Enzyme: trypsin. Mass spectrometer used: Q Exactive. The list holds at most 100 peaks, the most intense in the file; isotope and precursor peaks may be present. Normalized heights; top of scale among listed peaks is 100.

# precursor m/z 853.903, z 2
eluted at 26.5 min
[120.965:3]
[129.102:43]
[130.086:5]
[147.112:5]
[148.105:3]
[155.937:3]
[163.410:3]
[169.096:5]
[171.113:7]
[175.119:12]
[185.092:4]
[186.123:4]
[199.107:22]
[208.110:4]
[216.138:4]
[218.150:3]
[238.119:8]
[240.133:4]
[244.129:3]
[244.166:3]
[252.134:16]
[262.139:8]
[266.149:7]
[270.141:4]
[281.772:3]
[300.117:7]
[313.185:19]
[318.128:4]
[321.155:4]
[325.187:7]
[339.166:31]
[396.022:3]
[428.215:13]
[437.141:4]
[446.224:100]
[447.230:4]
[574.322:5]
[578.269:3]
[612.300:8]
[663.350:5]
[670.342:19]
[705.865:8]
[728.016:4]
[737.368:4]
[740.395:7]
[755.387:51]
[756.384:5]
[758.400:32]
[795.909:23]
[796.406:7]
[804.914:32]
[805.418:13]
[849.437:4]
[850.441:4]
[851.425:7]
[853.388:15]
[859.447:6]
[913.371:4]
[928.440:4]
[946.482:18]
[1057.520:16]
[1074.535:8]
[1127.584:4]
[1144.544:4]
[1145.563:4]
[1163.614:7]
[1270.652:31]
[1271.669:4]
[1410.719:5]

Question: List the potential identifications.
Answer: TPAS(ph)PVQSTPSKPSDK
Posterior probability: 99%

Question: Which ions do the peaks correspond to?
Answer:
446.224  y4
129.102  y1-H2O
804.914  p-H3PO4^2+
758.400  y7
339.166  b4-H3PO4
1270.652  y12
199.107  b2
313.185  internal PSK
670.342  y13-H3PO4^2+
946.482  y9
252.134  b3-H2O
1057.520  y10-NH3
805.418  p-H3PO4^2+ isotope
428.215  y4-H2O
1074.535  y10
262.139  y2
705.865  y14-H3PO4^2+
612.300  internal PSKPSD
1163.614  b12-H3PO4
171.113  a2
325.187  internal PVQ
740.395  y7-H2O
300.117  internal PSD
851.425  b9-H3PO4
859.447  y8
147.112  y1
663.350  b7-H3PO4
169.096  internal PA
130.086  y1-NH3
1410.719  y14-H3PO4
574.322  y5
437.141  b4
270.141  b3
447.230  y4 isotope
185.092  internal PS
244.129  y2-H2O

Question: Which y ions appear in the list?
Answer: y1, y2, y4, y5, y7, y8, y9, y10 and y12.

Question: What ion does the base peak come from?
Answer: Ion y4 is the peak at m/z 446.224: the last 4 residues (PSDK), charge 1+.

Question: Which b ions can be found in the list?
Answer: b2, b3 and b4.